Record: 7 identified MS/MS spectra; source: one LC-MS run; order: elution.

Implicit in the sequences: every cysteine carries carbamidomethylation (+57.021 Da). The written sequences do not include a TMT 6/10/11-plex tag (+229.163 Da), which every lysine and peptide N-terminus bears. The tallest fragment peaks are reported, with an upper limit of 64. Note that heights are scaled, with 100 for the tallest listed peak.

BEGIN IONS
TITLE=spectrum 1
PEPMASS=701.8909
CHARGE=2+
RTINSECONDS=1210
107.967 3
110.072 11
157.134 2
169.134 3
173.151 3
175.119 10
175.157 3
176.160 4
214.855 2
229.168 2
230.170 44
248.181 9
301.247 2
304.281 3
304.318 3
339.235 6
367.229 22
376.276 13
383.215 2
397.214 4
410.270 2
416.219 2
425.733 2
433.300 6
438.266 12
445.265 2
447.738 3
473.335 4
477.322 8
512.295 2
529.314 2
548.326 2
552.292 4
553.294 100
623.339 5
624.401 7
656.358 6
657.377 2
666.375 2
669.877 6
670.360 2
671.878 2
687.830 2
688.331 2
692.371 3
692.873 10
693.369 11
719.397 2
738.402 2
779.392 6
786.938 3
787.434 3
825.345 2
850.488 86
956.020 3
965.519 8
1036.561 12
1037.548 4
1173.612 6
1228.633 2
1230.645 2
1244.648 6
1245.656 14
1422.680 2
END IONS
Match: HADPEFTK, 99%
Peaks accounted for: 376.276 -> y1 +K, 477.322 -> y2 +T, 624.401 -> y3 +F, 850.488 -> y5 +PE, 965.519 -> y6 +D, 1036.561 -> y7 +A, 367.229 -> b1 +H, 438.266 -> b2 +A, 553.294 -> b3 +D, 779.392 -> b5 +PE, 339.235 -> a1, 410.270 -> a2, 693.369 -> p-NH3(2+), 110.072 -> imm. H, 230.170 -> intact tag

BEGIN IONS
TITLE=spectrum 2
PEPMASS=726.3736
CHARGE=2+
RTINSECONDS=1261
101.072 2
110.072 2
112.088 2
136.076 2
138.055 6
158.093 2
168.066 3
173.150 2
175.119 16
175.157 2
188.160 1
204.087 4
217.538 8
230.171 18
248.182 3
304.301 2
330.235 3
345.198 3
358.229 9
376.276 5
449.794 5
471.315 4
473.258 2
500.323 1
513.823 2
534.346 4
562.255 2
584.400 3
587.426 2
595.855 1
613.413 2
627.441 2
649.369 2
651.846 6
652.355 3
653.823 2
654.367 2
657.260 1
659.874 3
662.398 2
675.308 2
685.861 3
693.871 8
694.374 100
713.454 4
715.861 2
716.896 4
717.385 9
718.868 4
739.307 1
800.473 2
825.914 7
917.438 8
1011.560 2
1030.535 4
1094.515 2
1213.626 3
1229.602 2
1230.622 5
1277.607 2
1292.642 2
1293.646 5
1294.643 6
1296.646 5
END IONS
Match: QILESM[Oxidation]QSDR, 90%
Peaks accounted for: 175.119 -> y1 +R, 739.307 -> y6, 1094.515 -> y9 +ILE, 358.229 -> b1 +Q, 471.315 -> b2 +I, 584.400 -> b3 +L, 800.473 -> b5 +ES, 158.093 -> y1-NH3, 675.308 -> y6-CH4SO, 917.438 -> y8-CH4SO, 1213.626 -> b9-CH4SO, 330.235 -> a1, 694.374 -> p-CH4SO(2+), 101.072 -> imm. Q, 112.088 -> imm. R-NH3, 230.171 -> intact tag

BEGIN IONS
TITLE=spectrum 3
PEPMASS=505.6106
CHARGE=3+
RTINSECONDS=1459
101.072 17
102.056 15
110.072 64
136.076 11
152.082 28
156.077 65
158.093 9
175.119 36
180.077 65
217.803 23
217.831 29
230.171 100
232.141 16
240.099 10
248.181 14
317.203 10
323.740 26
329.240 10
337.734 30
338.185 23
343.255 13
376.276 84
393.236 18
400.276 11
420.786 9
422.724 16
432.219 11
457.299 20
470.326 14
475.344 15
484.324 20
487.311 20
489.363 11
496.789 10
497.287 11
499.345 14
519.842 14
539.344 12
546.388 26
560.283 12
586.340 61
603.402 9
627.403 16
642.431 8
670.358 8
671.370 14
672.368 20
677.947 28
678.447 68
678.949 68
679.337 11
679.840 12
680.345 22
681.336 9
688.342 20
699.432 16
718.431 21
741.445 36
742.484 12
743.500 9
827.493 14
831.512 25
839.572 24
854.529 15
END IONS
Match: VQELQQQAEGR, 90%
Peaks accounted for: 175.119 -> y1 +R, 232.141 -> y2 +G, 432.219 -> y4 +AE, 560.283 -> y5 +Q, 688.342 -> y6 +Q, 329.240 -> b1 +V, 457.299 -> b2 +Q, 586.340 -> b3 +E, 699.432 -> b4 +L, 827.493 -> b5 +Q, 158.093 -> y1-NH3, 101.072 -> imm. Q, 102.056 -> imm. E, 230.171 -> intact tag

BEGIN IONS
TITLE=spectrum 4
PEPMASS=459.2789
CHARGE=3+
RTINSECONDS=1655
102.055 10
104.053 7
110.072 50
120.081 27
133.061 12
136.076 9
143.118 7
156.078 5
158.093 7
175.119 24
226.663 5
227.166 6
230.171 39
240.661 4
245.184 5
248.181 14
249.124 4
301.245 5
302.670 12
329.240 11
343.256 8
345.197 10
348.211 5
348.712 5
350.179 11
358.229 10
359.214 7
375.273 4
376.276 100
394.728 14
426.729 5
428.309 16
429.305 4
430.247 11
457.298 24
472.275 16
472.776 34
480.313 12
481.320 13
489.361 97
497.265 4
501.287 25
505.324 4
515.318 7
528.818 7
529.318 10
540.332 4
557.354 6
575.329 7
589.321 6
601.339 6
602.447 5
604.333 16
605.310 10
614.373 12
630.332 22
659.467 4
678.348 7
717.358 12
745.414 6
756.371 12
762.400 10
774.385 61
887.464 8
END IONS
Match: EAAESGIIK, 99%
Peaks accounted for: 376.276 -> y1 +K, 489.361 -> y2 +I, 245.184 -> y2(2+), 602.447 -> y3 +I, 659.467 -> y4 +G, 359.214 -> b1 +E, 430.247 -> b2 +A, 501.287 -> b3 +A, 630.332 -> b4 +E, 717.358 -> b5 +S, 774.385 -> b6 +G, 887.464 -> b7 +I, 756.371 -> b6-H2O, 102.055 -> imm. E, 230.171 -> intact tag

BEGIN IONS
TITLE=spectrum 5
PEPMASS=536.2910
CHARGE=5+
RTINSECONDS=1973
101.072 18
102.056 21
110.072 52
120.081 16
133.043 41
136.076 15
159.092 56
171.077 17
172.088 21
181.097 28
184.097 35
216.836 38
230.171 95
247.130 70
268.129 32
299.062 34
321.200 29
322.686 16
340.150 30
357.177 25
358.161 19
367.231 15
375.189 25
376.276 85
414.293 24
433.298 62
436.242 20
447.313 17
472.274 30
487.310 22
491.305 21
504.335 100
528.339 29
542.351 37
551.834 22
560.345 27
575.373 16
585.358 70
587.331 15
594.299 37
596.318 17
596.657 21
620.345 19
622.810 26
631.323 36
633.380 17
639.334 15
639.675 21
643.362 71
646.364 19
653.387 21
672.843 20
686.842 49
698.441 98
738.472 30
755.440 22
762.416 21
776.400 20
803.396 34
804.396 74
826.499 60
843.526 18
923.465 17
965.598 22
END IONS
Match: LWREEEDGQWKEEQK, 99%
Peaks accounted for: 376.276 -> y1 +K, 504.335 -> y2 +Q, 633.380 -> y3 +E, 762.416 -> y4 +E, 560.345 -> y5(2+) +K, 653.387 -> y6(2+) +W, 594.299 -> b7(2+), 622.810 -> b8(2+) +G, 686.842 -> b9(2+) +Q, 639.334 -> b11(3+) +WK, 487.310 -> y2-NH3, 551.834 -> y5-NH3(2+), 923.465 -> y11-H2O(2+), 101.072 -> imm. Q, 102.056 -> imm. E, 159.092 -> imm. W, 230.171 -> intact tag, 639.675 -> b11(3+) M+1
Looks chimeric with: VNVPVIGGHAGK [z=3] - 433.298 -> y2, 542.351 -> b3, 738.472 -> b5, 755.440 -> y6, 965.598 -> b8

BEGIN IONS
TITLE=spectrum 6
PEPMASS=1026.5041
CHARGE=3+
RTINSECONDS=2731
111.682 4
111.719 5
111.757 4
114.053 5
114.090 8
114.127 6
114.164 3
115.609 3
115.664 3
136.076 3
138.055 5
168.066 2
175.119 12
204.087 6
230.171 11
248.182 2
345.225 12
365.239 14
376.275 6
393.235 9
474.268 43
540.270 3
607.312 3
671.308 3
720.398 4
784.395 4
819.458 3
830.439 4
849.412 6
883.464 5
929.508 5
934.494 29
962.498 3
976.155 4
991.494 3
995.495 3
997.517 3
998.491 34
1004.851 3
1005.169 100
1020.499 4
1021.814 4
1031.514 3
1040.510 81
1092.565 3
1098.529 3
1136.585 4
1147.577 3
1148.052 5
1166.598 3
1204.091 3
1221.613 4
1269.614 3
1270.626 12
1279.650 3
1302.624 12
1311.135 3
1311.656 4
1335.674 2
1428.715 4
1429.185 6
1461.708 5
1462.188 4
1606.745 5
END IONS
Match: YM[Oxidation]MIVDPAISSSGPAGSYRPYDEGLR, 85%
Peaks accounted for: 175.119 -> y1 +R, 345.225 -> y3 +GL, 474.268 -> y4 +E, 849.412 -> y7 +PYD, 1040.510 -> y20(2+), 1204.091 -> y23(2+) +IVD, 1269.614 -> y24(2+) +M, 393.235 -> b1 +Y, 540.270 -> b2 +M[Oxidation], 671.308 -> b3 +M, 784.395 -> b4 +I, 883.464 -> b5 +V, 998.491 -> b6 +D, 1302.624 -> b22(2+), 1031.514 -> y20-H2O(2+), 607.312 -> b3-CH4SO, 720.398 -> b4-CH4SO, 934.494 -> b6-CH4SO, 365.239 -> a1, 1005.169 -> p-CH4SO(3+), 1020.499 -> p-H2O(3+), 136.076 -> imm. Y, 230.171 -> intact tag

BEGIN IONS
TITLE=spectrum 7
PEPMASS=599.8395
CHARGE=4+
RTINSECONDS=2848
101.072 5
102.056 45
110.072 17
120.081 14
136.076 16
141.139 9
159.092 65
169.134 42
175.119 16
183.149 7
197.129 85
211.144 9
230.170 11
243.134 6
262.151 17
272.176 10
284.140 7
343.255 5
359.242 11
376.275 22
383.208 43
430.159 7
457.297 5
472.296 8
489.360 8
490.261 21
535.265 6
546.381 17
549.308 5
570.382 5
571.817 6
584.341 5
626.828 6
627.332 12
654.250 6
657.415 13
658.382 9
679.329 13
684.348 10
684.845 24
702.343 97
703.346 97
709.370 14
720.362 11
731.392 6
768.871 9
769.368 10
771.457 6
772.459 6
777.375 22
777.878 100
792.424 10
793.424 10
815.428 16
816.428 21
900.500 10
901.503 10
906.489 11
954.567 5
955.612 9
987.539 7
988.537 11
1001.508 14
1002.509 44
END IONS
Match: STCTINYSTALPLAQGIK, 90%
Peaks accounted for: 376.275 -> y1 +K, 489.360 -> y2 +I, 546.381 -> y3 +G, 955.612 -> y7, 570.382 -> y9(2+) +AL, 679.329 -> b4, 792.424 -> b5 +I, 657.415 -> y4-NH3, 901.503 -> y15-NH3(2+), 101.072 -> imm. Q, 136.076 -> imm. Y, 230.170 -> intact tag, 793.424 -> b5 M+1

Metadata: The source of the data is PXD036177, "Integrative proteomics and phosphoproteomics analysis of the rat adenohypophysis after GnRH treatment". Species sampled: Rattus norvegicus. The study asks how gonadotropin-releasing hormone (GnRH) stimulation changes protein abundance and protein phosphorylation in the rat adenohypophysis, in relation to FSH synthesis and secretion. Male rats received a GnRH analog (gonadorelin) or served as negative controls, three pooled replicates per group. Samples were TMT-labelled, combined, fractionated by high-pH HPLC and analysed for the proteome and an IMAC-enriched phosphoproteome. Sample details: material: adenohypophysis; multiplexed conditions: negative control and GnRH (gonadorelin) treated. Proteolytic enzyme: trypsin. Measured on Q Exactive HF (HCD).